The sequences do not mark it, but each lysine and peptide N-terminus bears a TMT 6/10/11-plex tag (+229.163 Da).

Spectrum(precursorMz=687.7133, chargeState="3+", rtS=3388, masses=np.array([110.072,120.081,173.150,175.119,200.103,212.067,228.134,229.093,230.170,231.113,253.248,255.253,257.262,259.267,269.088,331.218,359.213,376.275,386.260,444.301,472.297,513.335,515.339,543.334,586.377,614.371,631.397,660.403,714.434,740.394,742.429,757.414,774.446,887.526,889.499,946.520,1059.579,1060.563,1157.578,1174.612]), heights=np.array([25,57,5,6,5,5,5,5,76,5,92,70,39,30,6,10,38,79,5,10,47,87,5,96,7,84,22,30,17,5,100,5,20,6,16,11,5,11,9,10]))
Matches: {"ELAAQFGNNLNFHK": "99%"}
Modifications: only the fixed ones
Calculated mass: 2060.1209 Da
Share of listed intensity explained: 75%
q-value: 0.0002
Protein: UDP-glucose 4-epimerase (KIW84_025439, A0A9D5BDK5)
Ions assigned: immonium H (110.072), immonium F (120.081), internal AQ (200.103), internal NL (228.134), internal NN (229.093), tag ion (230.170), a1 (331.218), b1 (359.213), y1 (376.275), a2 (444.301), b2 (472.297), y2 (513.335), a3 (515.339), b3 (543.334), a4 (586.377), b4 (614.371), y3 (660.403), a5 (714.434), b5 (742.429), y4-NH3 (757.414), y4 (774.446), y5 (887.526), b6 (889.499), b7 (946.520), b8 (1060.563), b9-NH3 (1157.578), b9 (1174.612)

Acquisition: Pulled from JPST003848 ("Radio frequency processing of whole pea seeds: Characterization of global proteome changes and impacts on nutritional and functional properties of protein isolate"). The sample was sourced from Lathyrus oleraceus subsp. oleraceus. The sample: material: seed protein isolate. For digestion, trypsin was used. Measured on Q Exactive.